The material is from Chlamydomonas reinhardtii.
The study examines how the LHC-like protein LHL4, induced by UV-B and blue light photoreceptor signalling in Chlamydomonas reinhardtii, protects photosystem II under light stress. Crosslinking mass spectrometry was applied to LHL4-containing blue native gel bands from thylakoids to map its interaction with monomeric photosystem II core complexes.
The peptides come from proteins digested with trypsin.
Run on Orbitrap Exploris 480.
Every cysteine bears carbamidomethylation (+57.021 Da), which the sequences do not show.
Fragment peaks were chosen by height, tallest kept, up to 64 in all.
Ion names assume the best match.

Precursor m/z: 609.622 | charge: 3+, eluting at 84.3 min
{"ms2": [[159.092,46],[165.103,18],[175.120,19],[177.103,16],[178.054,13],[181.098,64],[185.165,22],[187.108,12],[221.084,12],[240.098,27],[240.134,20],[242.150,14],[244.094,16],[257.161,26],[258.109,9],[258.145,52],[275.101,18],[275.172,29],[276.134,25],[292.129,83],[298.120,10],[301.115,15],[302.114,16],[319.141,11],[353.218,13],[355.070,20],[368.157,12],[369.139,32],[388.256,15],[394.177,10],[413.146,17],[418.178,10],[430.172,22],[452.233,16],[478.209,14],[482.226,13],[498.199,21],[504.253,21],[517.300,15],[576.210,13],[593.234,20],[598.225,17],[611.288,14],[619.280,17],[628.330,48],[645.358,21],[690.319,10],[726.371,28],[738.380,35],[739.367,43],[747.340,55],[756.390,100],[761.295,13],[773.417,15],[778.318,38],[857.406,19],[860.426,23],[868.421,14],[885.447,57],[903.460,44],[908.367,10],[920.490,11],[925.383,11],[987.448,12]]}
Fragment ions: nothing assigned
Top hit: unknown
Observed mass: 1825.844 Da